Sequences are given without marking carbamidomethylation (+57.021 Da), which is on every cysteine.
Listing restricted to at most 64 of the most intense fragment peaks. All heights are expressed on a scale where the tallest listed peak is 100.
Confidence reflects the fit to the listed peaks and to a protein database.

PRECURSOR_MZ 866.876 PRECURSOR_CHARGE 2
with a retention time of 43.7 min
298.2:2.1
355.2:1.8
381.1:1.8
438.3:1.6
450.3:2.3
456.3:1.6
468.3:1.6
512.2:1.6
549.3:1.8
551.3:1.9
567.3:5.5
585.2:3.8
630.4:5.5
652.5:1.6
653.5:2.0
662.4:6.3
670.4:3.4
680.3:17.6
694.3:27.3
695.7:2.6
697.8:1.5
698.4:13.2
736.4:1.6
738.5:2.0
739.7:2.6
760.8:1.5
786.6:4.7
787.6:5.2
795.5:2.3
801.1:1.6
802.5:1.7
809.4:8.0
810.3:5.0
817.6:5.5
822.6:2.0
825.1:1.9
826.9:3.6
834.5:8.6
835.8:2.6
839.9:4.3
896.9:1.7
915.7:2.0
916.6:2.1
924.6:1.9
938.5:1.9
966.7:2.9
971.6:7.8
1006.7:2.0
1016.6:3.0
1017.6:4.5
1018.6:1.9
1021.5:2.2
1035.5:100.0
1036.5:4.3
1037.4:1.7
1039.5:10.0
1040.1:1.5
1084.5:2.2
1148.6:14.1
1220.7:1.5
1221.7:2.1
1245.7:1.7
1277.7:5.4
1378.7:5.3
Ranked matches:
1. GPAETELPEDPSM[Oxidation]MGR 0.50
2. GPAETELPEDPSMM[Oxidation]GR 0.40
The peaks do not settle the modification site.
Observed mass: 1731.737 Da
Assignments (best match): 567.3: b6-18 | 585.2: b6 | 630.4: y11-18^2 | 670.4: a7 | 680.3: b7-18 | 694.3: y6 | 698.4: b7 | 795.5: b8 | 809.4: y7 | 810.3: y7 iso1 | 1021.5: b10-18 | 1035.5: y9 | 1036.5: y9 iso1 | 1039.5: b10 | 1148.6: y10 | 1277.7: y11 | 1378.7: y12

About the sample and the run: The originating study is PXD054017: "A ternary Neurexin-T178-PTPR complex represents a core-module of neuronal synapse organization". Organisms in this study: Mus musculus and Rattus norvegicus. Conditions of this sample: material: brain membrane fraction; treatment: affinity purification with anti-NRX1A; method: Orbitrap Elite, CID top10. The enzyme used for digestion was trypsin. Dissociation method: CID. Expect fragment mass errors of up to 0.5 m/z.